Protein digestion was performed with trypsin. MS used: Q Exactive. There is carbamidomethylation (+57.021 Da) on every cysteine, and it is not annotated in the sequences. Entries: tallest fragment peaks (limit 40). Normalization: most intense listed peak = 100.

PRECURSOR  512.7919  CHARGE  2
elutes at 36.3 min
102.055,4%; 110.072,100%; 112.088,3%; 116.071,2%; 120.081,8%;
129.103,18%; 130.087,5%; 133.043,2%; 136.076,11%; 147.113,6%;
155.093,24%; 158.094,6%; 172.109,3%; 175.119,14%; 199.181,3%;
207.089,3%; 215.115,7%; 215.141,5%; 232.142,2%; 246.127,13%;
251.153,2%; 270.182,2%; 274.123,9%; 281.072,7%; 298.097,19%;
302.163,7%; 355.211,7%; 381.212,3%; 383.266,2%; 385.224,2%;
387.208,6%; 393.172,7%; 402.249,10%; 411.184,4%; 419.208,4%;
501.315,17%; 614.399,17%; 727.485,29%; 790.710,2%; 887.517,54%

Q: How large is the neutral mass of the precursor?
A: The expression (m/z − 1.00728) × 2 evaluates to 1023.569 Da.

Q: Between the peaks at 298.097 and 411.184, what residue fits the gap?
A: Observed difference: 113.087. Matching residue: leucine or isoleucine (L/I). Residue mass: 113.084.

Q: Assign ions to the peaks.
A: y(1) 175.119 | y(2) 232.142 | y(4) 402.249 | y(5) 501.315 | y(6) 614.399 | y(7) 727.485 | y(8) 887.517 | b(2) 298.097 | b(3) 411.184 | y(1)-NH3 158.094 | y(2)-NH3 215.115 | y(4)-NH3 385.224 | b(3)-H2O 393.172 | int CL-CO 246.127 | int IVG 270.182 | int CL 274.123 | int LIVG 383.266 | int CLI 387.208 | H immonium 110.072 | R-NH3 immonium 112.088 | C(cam) immonium 133.043

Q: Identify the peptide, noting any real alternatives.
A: HCLIVGIGR (0.99)